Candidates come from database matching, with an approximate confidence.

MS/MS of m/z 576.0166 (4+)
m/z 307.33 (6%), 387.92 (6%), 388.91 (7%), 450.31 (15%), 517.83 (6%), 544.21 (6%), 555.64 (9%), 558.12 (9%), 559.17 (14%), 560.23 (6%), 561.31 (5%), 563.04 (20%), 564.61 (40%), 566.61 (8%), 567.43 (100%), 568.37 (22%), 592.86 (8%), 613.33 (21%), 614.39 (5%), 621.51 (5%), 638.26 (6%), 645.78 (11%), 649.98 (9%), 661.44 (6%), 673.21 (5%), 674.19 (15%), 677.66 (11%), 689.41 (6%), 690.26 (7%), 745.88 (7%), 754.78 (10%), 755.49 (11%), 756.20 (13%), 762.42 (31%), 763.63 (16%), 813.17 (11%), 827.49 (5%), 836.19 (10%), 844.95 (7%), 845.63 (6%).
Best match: QKDFGTDYAKLEEYYM(ox)QR (90%)
Mass error: -2.0 ppm; Explained intensity: 22%; Bond coverage: 7 of 17; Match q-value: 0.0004; Stretches of unproven order: Q1-T6, A9-L11, M16-R18
Fragment matches:
  307.33 y4++
  388.91 y5++
  450.31 y3
  517.83 y7++
  613.33 y4
  614.39 y4 isotope
  674.19 y10++
  755.49 y11++
  813.17 y12++
  836.19 b14-H2O++
  844.95 b14++

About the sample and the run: organism=Magallana gigas. Sample conditions: material: gill mitochondria. For digestion, trypsin was used. Fragmentation was carried out by CID. The fragment scans are low resolution (about ±0.5 m/z).